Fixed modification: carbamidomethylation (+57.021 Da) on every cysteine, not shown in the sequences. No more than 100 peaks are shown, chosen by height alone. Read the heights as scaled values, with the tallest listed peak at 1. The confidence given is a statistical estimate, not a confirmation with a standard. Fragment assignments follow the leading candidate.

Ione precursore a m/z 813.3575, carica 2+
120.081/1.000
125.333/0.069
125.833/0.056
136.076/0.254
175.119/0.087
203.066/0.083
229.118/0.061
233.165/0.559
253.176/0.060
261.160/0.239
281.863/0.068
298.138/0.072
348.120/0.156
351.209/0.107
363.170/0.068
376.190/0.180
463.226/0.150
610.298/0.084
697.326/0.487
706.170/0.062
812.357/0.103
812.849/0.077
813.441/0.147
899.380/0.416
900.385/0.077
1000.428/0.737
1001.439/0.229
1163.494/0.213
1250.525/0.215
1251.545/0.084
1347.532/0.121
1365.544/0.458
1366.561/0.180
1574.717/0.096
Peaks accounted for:
175.119 y(1)
610.298 y(6)
697.326 y(7)
899.380 y(9)
1000.428 y(10)
1365.544 y(13)
261.160 b(2)
376.190 b(3)
463.226 b(4)
1163.494 b(10)
1250.525 b(11)
1347.532 y(13)-H2O
233.165 a(2)
203.066 internal DS
229.118 internal LD
120.081 F immonium
136.076 Y immonium
900.385 y(9) iso1
1001.439 y(10) iso1
Putative peptide: FLDSYTSDSFSSGGR
How sure: 99%
Also possible: none close
Chemical formula: C70H100N18O27
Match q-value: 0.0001
Precursor neutral mass: 1624.700 Da
Residues the ladder does not order: F1-L2, S7-D8, S12-G14

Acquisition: Origin (species): Arabidopsis thaliana. Sample conditions: treatment: bait: anti-FLAG immunoprecipitation; extract: anti-FLAG immunoprecipitate. Protease for the digest: trypsin. Instrument and fragmentation method: Q Exactive, HCD.